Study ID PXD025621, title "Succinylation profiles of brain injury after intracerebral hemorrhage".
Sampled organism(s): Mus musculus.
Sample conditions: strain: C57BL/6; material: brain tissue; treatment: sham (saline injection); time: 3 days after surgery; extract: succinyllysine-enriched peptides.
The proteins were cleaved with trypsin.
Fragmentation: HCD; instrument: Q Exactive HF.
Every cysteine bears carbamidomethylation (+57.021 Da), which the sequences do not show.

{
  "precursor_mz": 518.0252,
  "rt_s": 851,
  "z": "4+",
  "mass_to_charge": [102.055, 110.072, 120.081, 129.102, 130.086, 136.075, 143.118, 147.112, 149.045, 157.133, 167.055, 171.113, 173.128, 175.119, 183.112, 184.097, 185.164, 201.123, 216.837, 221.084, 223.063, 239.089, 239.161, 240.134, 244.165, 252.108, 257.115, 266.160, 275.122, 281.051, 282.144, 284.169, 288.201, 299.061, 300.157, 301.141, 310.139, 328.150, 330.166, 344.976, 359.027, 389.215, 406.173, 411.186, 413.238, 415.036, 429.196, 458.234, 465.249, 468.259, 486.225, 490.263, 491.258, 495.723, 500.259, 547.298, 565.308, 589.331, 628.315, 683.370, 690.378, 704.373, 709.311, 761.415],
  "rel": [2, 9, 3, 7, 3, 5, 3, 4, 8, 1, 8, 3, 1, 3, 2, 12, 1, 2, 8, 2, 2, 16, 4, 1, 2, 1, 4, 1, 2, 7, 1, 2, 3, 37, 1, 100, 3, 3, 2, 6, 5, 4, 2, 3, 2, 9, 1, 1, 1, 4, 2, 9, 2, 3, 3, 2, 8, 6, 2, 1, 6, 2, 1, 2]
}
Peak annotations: 147.112 is y(1), 284.169 is y(2), 468.259 is y(4), 565.308 is y(5), 465.249 is y(8)^2, 171.113 is b(2), 683.370 is b(6), 129.102 is y(1)-H2O, 130.086 is y(1)-NH3, 266.160 is y(2)-H2O, 547.298 is y(5)-H2O, 628.315 is y(11)-H2O^2, 143.118 is a(2), 102.055 is E immonium, 110.072 is H immonium
Peptide: VALK[Succinyl]GNIETNHNLPPSHK (prob. 0.90)
Modified residues: succinylation on K4
Formula: C90H145N27O29
Calculated mass: 2068.0702 Da
Mass error: +0.7 ppm
Intensity explained: 14%
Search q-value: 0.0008
Source protein: Isocitrate dehydrogenase [NAD] subunit gamma 1, mitochondrial (Idh3g, P70404)
Measured neutral mass: 2068.072 Da